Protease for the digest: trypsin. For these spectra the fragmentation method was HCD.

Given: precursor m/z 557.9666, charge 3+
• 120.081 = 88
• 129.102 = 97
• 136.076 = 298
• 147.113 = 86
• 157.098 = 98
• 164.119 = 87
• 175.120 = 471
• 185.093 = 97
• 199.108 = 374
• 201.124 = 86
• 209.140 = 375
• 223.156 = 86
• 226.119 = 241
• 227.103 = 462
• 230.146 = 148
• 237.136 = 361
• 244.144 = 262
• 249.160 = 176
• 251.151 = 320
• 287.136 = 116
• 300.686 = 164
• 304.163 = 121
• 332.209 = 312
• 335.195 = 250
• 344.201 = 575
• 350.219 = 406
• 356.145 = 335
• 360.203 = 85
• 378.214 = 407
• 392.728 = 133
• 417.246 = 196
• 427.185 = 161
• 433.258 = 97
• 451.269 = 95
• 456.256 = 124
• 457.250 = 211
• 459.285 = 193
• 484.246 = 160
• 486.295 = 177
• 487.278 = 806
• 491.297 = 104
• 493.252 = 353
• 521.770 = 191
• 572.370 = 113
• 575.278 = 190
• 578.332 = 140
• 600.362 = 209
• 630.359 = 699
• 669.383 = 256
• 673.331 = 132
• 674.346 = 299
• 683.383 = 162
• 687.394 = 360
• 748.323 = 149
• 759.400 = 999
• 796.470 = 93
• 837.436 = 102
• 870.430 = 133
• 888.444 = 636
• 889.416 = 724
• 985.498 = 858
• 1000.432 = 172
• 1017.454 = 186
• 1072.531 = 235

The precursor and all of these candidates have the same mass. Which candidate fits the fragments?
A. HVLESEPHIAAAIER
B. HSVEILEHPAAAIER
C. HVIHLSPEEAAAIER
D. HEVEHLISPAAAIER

Candidate C: HVIHLSPEEAAAIER. Matched b and y ions: 7 for A, 5 for B, 20 for C and 5 for D.

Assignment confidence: 0.99
Peak identities:
m/z 157.098: int SP-28
m/z 175.120: y1
m/z 185.093: int SP
m/z 199.108: int PE-28
m/z 201.124: int LS
m/z 209.140: a2
m/z 223.156: int IH-28
m/z 227.103: int PE
m/z 237.136: b2
m/z 244.144: b4^2+
m/z 251.151: int IH
m/z 287.136: y2-17
m/z 300.686: b5^2+
m/z 304.163: y2
m/z 332.209: b3-18
m/z 335.195: b6-18^2+
m/z 344.201: b6^2+
m/z 350.219: b3
m/z 356.145: int PEE
m/z 392.728: b7^2+
m/z 417.246: y3
m/z 427.185: int PEEA
m/z 451.269: int IHLS
m/z 457.250: b8^2+
m/z 459.285: a4
m/z 484.246: y9-18^2+
m/z 487.278: b4
m/z 493.252: y9^2+
m/z 521.770: b9^2+
m/z 572.370: a5
m/z 600.362: b5
m/z 630.359: y6
m/z 669.383: b6-18
m/z 687.394: b6
m/z 759.400: y7
m/z 870.430: y8-18
m/z 888.444: y8
m/z 985.498: y9
m/z 1072.531: y10